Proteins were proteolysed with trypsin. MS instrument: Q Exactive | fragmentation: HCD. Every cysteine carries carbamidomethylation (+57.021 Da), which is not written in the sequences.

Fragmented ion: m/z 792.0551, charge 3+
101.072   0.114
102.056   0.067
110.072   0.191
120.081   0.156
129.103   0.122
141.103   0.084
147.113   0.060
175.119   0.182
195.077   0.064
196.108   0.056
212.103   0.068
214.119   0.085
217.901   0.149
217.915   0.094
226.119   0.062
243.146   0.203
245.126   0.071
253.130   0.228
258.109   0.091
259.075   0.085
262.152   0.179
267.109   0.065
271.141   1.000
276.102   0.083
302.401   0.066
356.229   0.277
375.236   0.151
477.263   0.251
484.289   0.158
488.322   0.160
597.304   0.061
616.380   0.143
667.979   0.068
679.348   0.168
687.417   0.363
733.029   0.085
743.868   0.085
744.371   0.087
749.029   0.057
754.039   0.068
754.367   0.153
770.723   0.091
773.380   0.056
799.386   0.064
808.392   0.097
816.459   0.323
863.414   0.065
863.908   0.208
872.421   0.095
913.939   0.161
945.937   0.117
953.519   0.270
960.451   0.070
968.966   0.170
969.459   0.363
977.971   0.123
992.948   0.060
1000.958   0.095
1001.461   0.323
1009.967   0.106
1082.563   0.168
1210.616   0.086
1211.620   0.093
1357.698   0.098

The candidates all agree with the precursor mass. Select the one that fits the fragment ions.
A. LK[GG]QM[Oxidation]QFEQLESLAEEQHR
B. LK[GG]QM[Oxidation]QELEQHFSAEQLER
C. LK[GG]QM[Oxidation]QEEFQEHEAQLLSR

C fits best. The b and y ions that match come to 9 for A, 8 for B and 20 for C.

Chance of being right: 0.99
Ions assigned: Imm-Q at 101.072, Imm-E at 102.056, Imm-H at 110.072, Imm-F at 120.081, y1 at 175.119, y2-NH3 at 245.126, int QE at 258.109, y2 at 262.152, int EH at 267.109, int QM[Oxidation] at 276.102, b2 at 356.229, y3 at 375.236, y8 2+ at 477.263, b3 at 484.289, y4 at 488.322, y10-NH3 2+ at 597.304, y5 at 616.380, y11 2+ at 679.348, y6 at 687.417, y12 2+ at 743.868, y12 2+ M+1 at 744.371, p-CH4SO 3+ at 770.723, y13-H2O 2+ at 799.386, y13 2+ at 808.392, y7 at 816.459, y14-H2O 2+ at 863.414, y14-NH3 2+ at 863.908, y14 2+ at 872.421, y15-CH4SO 2+ at 913.939, y15 2+ at 945.937, y8 at 953.519, y16-CH4SO 2+ at 977.971, y16-H2O 2+ at 1000.958, y16-NH3 2+ at 1001.461, y16 2+ at 1009.967, y9 at 1082.563, y10 at 1210.616, y10 M+1 at 1211.620, y11 at 1357.698